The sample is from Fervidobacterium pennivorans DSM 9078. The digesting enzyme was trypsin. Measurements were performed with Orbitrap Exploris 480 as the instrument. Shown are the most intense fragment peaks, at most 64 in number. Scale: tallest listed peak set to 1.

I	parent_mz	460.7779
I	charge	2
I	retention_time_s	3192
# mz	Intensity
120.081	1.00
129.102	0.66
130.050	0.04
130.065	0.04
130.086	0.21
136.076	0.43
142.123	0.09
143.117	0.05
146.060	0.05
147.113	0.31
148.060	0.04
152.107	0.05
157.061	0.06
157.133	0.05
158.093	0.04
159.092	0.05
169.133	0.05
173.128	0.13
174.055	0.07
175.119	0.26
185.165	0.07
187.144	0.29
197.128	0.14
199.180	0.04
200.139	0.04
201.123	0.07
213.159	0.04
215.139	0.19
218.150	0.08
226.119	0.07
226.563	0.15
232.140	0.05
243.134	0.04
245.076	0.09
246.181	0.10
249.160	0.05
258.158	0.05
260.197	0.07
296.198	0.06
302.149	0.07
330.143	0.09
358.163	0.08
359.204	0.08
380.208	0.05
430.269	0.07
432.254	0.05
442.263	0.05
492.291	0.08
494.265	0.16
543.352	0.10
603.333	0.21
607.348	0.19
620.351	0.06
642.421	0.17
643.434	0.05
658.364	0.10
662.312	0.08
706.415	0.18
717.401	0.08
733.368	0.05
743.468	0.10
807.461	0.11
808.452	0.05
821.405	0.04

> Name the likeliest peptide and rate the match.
{"LTVLSM[+15.9949]LK": 0.99}

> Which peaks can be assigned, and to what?
m/z 129.102: y1-H2O
m/z 130.086: y1-NH3
m/z 147.113: y1
m/z 187.144: a2
m/z 197.128: b2-H2O
m/z 215.139: b2
m/z 260.197: y2
m/z 296.198: b3-H2O
m/z 430.269: y4-CH4SO
m/z 494.265: y4
m/z 543.352: y5-CH4SO
m/z 607.348: y5
m/z 642.421: y6-CH4SO
m/z 706.415: y6
m/z 743.468: y7-CH4SO
m/z 807.461: y7